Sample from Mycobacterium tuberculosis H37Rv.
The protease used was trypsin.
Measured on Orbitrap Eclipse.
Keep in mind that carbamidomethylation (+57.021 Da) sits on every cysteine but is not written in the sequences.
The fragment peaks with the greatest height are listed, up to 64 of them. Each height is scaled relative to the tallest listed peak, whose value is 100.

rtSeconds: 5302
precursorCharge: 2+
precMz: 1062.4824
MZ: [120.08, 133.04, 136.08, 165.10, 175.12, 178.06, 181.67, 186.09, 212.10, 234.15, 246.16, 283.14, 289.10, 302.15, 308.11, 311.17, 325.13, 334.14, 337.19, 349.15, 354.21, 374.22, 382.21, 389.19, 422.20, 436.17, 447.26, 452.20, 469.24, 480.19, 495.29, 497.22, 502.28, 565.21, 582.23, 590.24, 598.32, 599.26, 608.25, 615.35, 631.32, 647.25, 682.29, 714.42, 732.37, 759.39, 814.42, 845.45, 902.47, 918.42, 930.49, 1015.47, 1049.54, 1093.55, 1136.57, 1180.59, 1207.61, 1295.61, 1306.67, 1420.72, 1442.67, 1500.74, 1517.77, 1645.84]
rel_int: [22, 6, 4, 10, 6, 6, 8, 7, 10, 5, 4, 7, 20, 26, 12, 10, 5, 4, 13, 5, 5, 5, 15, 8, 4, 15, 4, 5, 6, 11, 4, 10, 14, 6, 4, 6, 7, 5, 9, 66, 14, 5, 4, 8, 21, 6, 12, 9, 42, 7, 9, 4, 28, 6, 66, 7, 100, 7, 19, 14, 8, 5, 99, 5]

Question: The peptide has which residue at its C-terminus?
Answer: Residue: lysine (K).

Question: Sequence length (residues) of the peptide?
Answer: A total of 19 residues.

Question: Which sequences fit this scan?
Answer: ANYSM[+15.9949]VFDSYSEVPANVSK
Confidence: confident

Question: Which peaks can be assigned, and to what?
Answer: 234.15 [y2] | 447.26 [y4] | 615.35 [y6] | 714.42 [y7] | 930.49 [y9] | 1093.55 [y10] | 1180.59 [y11] | 1295.61 [y12] | 186.09 [b2] | 349.15 [b3] | 682.29 [b6] | 598.32 [y6-NH3] | 565.21 [b5-H2O] | 120.08 [F immonium] | 136.08 [Y immonium]
Probable second peptide in the scan: ATFCQPNVASFGLTEQQAR, 2+, precursor 1063.01. Ions: 175.12 [y1] | 246.16 [y2] | 374.22 [y3] | 480.19 [b4] | 502.28 [y4] | 608.25 [b5] | 631.32 [y5] | 732.37 [y6] | 845.45 [y7] | 902.47 [y8] | 918.42 [b8] | 1049.54 [y9] | 1136.57 [y10] | 1207.61 [y11] | 1306.67 [y12] | 1420.72 [y13] | 1517.77 [y14] | 1645.84 [y15]